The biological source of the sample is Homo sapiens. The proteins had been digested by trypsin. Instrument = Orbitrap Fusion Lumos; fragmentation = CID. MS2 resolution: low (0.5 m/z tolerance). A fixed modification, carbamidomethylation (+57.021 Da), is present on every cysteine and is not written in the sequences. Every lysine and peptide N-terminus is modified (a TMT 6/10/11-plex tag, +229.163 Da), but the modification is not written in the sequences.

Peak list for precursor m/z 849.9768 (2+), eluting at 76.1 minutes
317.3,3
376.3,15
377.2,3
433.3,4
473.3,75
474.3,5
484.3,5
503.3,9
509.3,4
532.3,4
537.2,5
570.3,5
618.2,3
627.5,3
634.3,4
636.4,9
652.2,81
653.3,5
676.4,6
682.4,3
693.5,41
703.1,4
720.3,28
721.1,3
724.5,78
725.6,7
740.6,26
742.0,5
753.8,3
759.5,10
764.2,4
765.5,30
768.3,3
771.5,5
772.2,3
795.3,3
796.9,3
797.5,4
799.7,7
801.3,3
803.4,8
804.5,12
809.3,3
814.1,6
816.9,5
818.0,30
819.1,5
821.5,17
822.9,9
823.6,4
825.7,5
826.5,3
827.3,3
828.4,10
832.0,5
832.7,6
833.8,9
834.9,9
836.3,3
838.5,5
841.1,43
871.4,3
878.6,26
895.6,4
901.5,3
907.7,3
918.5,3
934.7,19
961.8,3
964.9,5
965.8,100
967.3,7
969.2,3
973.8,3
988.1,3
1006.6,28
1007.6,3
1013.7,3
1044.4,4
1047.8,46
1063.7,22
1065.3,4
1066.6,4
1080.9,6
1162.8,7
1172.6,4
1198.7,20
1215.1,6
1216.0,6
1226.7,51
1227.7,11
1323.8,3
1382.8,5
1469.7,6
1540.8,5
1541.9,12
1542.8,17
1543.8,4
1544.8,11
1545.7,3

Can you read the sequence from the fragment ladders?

The precursor has m/z 849.9768 and charge 2+, which gives a neutral mass of 1697.939 Da.

Reading from the C-terminal end, the y series starts at water plus a proton (19.018):
y1 376.3: +357.3 = K(+229.16)
y2 473.3: +97.0 = P
y3 636.4: +163.1 = Y
y4 693.5: +57.1 = G
y5 821.5: +128.0 = Q
y6 934.7: +113.2 = L/I
y7 1047.8: +113.1 = L/I
y8 1162.8: +115.0 = D
y10 1382.8: +220.0 = a gap consistent with G + Y
From the end of the y ladder to the whole peptide (MH+): 316.1 = S with the terminal +229.16

With a proton (1.007) as the starting point, the b ladder from the N-terminus reads:
b1 317.3: +316.3 = S with the terminal +229.16
b? 652.2: +334.9 = a gap (residues unknown)
b? 765.5: +113.3 = L/I
b? 878.6: +113.1 = L/I
b? 1006.6: +128.0 = Q
b? 1063.7: +57.1 = G
b? 1226.7: +163.0 = Y
b? 1323.8: +97.1 = P
Going from the last b ion to the whole peptide (MH+ minus water): 357.1 = K(+229.16)

Combined: S<220.0>DLLQGYPK. These steps give only the mass of each gap. Leu and Ile weigh the same, so both are written L.

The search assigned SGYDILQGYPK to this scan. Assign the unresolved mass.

220.0 = GY (calculated 220.085)
The peptide's calculated mass is 1697.939 Da.

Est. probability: 99%
Interpreted peaks:
mz,ion
317.3,b1
376.3,y1
377.2,y1 isotope
473.3,y2
474.3,y2 isotope
509.3,a3
634.3,b4-H2O
636.4,y3
652.2,b4
653.3,b4 isotope
676.4,y4-NH3
693.5,y4
765.5,b5
804.5,y5-NH3
821.5,y5
841.1,parent-H2O++
878.6,b6
934.7,y6
1006.6,b7
1007.6,b7 isotope
1047.8,y7
1063.7,b8
1162.8,y8
1198.7,a9
1226.7,b9
1227.7,b9 isotope
1323.8,b10
1382.8,y10